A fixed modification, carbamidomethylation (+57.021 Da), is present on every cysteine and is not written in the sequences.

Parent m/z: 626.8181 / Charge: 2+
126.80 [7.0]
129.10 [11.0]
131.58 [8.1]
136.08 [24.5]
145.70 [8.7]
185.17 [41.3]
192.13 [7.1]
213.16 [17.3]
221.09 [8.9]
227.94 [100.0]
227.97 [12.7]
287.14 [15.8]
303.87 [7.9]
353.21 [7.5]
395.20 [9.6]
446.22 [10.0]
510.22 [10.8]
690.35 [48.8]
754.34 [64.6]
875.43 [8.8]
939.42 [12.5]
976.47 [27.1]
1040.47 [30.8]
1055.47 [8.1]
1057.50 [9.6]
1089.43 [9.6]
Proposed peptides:
1) VLTGQPFDTM[Oxidation]K 99%
Monoisotopic mass: 1251.6169 Da | Backbone bonds with an ion: 5 of 10 | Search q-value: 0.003 | Termini: one end was not made by the enzyme
Assigned peaks:
129.10: y1-H2O
185.17: a2
213.16: b2
287.14: TGQ internal
395.20: y3
446.22: y4-CH4SO
510.22: y4
690.35: y6-CH4SO
754.34: y6
939.42: y8
1040.47: y9

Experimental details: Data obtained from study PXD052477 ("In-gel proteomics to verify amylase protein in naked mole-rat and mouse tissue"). The study covers Mus musculus and Heterocephalus glaber. Experimental condition: extract: in-gel tryptic digest. Proteolysis was carried out with trypsin. Tandem mass spectra were obtained on Orbitrap Exploris 480 by means of HCD fragmentation.